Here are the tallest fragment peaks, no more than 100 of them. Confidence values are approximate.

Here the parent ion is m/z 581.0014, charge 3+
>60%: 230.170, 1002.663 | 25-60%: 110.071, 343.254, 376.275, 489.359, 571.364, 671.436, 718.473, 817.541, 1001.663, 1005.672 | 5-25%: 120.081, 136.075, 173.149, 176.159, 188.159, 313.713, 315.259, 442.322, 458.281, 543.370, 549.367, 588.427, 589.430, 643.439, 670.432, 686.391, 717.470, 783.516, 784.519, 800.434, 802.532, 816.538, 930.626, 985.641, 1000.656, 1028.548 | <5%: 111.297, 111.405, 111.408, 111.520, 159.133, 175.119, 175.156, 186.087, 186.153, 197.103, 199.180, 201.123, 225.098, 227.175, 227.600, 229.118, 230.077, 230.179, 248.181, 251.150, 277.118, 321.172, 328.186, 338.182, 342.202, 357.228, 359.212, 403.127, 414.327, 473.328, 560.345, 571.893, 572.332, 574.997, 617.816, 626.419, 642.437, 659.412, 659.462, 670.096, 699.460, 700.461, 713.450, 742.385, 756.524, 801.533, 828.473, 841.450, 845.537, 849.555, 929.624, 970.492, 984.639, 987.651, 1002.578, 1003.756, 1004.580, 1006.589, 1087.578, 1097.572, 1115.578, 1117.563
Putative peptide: [TMT6plex]-EVLDNLDSHLK[TMT6plex] (99%)
Modifications: a TMT 6/10/11-plex tag on the N-terminus and a TMT 6/10/11-plex tag on K11 | Elemental formula: C71[13C]8H131N17[15N]2O24 | Monoisotopic mass: 1739.9823 Da | Precursor error: +0.0 ppm | Matched intensity: 31% | Cleavages seen: 10 of 10 | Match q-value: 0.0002 | Protein: L-gulonolactone oxidase (Gulo, P58710) | Protein's organism: Mus musculus
Marked peaks:
110.071: imm. H
230.170: intact tag
313.713: y3(2+)
328.186: internal-VLD
338.182: internal-SHL
357.228: y4(2+)
359.212: b1
376.275: y1
458.281: b2
489.359: y2
543.370: a3
571.364: b3
574.997: prec-H2O(3+)
617.816: b9-H2O(2+)
626.419: y3
686.391: b4
713.450: y4
800.434: b5
828.473: y5
1028.548: b7
1087.578: a8
1097.572: b8-H2O
1115.578: b8

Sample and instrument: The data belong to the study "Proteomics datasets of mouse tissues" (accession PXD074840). Sample: Mus musculus. Sample conditions: strain: C57BL/6N; sex: male and female mixed in TMT set. Proteins were cut into peptides with trypsin. Note that the data were acquired on Orbitrap Exploris 240 with HCD fragmentation.